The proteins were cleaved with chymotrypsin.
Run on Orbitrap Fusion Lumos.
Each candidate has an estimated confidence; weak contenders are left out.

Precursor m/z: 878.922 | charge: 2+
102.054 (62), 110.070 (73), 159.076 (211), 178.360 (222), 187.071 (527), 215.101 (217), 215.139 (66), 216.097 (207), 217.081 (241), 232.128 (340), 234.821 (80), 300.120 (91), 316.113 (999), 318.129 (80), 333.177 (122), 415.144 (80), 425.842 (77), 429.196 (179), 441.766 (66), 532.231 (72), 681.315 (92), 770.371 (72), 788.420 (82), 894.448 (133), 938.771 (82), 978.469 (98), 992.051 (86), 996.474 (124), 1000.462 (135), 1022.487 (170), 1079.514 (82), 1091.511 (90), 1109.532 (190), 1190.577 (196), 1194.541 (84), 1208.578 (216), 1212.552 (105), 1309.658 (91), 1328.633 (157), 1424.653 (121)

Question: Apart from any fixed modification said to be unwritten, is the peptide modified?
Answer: No, none.

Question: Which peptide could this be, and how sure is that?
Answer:
#1 DAEISQIHQSVTDTNV: almost certain, 99%

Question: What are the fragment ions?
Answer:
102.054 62 imm. E
110.070 73 imm. H
159.076 211 a(2)
178.360 222 none
187.071 527 b(2)
215.101 217 y(2)-NH3
215.139 66 none
216.097 207 int. SQ
217.081 241 int. TD
232.128 340 y(2)
234.821 80 none
300.120 91 int. TDT-H2O
316.113 999 b(3)
318.129 80 int. TDT
333.177 122 y(3)
415.144 80 none
425.842 77 none
429.196 179 b(4)
441.766 66 none
532.231 72 y(5)-NH3
681.315 92 none
770.371 72 none
788.420 82 none
894.448 133 b(8)
938.771 82 none
978.469 98 none
992.051 86 none
996.474 124 none
1000.462 135 y(9)
1022.487 170 b(9)
1079.514 82 none
1091.511 90 b(10)-H2O
1109.532 190 b(10)
1190.577 196 b(11)-H2O
1194.541 84 none
1208.578 216 b(11)
1212.552 105 none
1309.658 91 b(12)
1328.633 157 y(12)
1424.653 121 b(13)

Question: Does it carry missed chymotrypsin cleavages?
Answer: No site was missed.

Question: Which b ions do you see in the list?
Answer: b2, b3, b4, b8, b9, b10, b11, b12 and b13.

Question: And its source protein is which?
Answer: Keratin, type II cytoskeletal 2 epidermal (KRT2, P35908), residues 318 to 333.

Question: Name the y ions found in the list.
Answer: y2, y3, y9 and y12.